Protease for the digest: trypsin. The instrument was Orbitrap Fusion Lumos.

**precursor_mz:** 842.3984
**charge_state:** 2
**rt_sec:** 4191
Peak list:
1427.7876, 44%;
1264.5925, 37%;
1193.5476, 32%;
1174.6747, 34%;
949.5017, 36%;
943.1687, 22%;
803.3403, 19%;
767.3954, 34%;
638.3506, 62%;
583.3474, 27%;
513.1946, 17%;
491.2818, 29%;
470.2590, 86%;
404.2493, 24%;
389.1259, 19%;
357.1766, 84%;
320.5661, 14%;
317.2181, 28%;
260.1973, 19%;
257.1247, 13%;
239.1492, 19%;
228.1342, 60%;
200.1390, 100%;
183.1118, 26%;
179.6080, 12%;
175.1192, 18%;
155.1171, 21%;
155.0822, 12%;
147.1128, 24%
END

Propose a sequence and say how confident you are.
NIQADEM(ox)VEFSSGLK (0.99)

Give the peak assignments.
- y1, 147.1128
- y2, 260.1973
- y3, 317.2181
- y4, 404.2493
- y5, 491.2818
- y6, 638.3506
- y7, 767.3954
- b2, 228.1342
- y9-CH4SO, 949.5017
- a2, 200.1390

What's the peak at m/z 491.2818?
m/z 491.2818 corresponds to y5, i.e. the last 5 residues (SSGLK), charge 1+.

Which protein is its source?
ATP synthase subunit alpha (g.31398, A0A1B6FR19, Cuerna arida), residues 104 to 118 (shared; other genes: 1).

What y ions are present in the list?
y1, y2, y3, y4, y5, y6 and y7.